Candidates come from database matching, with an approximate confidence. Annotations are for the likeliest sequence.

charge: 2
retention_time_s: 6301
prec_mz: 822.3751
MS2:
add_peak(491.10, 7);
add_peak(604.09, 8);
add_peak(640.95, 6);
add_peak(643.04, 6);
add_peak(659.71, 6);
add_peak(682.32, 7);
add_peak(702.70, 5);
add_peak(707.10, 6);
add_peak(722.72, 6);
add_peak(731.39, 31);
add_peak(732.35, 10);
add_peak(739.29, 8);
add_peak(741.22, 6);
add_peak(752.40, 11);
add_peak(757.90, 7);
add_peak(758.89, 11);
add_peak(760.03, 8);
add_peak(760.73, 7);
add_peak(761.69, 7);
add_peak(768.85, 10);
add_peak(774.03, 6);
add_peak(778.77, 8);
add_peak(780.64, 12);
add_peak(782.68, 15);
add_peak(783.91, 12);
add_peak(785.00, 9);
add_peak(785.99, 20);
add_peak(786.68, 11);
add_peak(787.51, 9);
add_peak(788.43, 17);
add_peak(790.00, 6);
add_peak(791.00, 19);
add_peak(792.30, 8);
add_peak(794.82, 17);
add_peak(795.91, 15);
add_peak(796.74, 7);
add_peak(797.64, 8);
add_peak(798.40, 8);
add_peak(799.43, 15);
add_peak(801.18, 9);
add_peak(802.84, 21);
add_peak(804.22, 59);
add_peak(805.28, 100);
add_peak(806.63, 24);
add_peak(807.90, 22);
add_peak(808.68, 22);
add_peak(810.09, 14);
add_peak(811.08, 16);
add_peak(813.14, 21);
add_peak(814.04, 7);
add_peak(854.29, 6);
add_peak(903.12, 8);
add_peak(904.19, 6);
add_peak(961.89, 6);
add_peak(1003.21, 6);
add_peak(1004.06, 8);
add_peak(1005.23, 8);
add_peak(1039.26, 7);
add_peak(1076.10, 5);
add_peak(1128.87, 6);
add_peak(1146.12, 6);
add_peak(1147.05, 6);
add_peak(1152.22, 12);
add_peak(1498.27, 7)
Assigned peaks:
ion	m/z
y6+	788.43
b7+	741.22
Plausible peptides:
- [-17.0265]-QWAEAATDFFEAFK, probable
Modified residues: cyclisation to pyroglutamate on the N-terminus
Monoisotopic mass: 1642.7304 Da
Error: +3.2 ppm
Bond coverage: 2 of 13
Stretches of unproven order: Q1-T7, F9-K14

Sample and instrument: The protein sample was treated with trypsin for digestion. Which fragmentation method? CID. Expect fragment mass errors of up to 0.5 m/z.